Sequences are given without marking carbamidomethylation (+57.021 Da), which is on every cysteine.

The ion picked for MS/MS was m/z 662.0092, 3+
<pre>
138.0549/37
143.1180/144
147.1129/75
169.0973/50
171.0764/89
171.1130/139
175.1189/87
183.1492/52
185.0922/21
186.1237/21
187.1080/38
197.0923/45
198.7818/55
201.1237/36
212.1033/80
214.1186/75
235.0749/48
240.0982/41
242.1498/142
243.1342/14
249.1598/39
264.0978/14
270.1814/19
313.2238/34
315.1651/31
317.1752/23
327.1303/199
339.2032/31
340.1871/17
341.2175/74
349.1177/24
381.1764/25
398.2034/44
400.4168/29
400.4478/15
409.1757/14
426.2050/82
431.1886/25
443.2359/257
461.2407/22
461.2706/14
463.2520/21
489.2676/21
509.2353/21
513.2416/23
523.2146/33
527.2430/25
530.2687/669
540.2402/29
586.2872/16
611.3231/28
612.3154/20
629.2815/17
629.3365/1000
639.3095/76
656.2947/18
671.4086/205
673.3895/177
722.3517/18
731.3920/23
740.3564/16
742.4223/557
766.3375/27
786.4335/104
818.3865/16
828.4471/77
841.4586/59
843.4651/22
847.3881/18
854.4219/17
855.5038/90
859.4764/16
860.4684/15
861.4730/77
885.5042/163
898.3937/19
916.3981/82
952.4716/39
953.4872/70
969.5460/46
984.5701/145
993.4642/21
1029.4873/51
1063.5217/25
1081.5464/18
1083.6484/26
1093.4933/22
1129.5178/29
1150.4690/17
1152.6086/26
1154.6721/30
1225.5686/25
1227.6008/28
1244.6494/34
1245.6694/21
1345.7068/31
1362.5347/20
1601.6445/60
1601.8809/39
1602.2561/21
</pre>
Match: VNPNDVTSSTNLLVSPNGR (prob. 99%)
Precursor mass error: +1.8 ppm
Labelled peaks: 169.0973: internal VS-H2O, 175.1189: y1, 185.0922: internal SP, 186.1237: a2, 187.1080: internal VS, 197.0923: b2-NH3, 201.1237: internal VT, 212.1033: internal NP, 214.1186: b2, 327.1303: internal PND, 341.2175: internal NLL, 398.2034: internal VSPN, 426.2050: y4-NH3, 443.2359: y4, 513.2416: y5-NH3, 523.2146: b5-NH3, 527.2430: internal PNDVT, 530.2687: y5, 540.2402: b5, 611.3231: y6-H2O, 612.3154: y6-NH3, 629.3365: y6, 639.3095: b6, 722.3517: b7-H2O, 740.3564: b7, 742.4223: y7, 855.5038: y8, 969.5460: y9, 1129.5178: b11, 1225.5686: b12-NH3, 1244.6494: y12, 1345.7068: y13

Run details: The specimen is from Schistosoma mansoni. Sample conditions: material: esophageal fragment; time: adult, 45 days after mouse infection. Protein cleavage by trypsin.